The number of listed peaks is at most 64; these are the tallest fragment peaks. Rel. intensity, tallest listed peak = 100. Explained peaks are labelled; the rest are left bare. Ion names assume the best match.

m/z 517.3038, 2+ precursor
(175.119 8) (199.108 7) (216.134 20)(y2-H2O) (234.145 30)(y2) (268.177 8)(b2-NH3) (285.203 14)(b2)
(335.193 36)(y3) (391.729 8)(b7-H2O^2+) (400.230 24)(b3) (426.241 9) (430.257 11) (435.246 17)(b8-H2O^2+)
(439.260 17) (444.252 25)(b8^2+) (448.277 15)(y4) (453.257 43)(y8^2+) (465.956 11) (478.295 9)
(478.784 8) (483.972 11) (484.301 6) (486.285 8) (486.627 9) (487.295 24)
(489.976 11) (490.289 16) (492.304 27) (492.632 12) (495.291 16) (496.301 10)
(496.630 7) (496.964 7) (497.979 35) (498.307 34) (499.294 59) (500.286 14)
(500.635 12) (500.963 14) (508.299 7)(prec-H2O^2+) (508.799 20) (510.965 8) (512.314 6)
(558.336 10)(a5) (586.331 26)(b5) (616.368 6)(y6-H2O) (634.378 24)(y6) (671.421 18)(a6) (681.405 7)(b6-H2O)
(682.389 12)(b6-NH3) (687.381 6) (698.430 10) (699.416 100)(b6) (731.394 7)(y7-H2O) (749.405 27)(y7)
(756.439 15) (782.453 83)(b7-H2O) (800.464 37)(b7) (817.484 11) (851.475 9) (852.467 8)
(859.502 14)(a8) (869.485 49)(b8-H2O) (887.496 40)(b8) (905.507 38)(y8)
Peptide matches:
* KRDSVLTSK - 99%
PTMs: none; Theoretical neutral mass: 1032.5928 Da; Share of listed intensity explained: 59%; Backbone bonds with an ion: 7 of 8; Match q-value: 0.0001; Precursor neutral mass: 1032.593 Da; Order not shown by the fragments: S4-V5

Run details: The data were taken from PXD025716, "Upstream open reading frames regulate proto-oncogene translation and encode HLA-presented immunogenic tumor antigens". The sample was sourced from Homo sapiens. Recorded for this sample: material: CD34-enriched hematopoietic progenitor cells from mobilized blood; clinical group: benign (no hematological malignancy); extract: HLA class I peptides (W6/32 immunoaffinity); method: nano-LC-MS/MS, Orbitrap Fusion Lumos, CID, positive. These are peptides measured without any protease digest. The experiment used CID for fragmentation.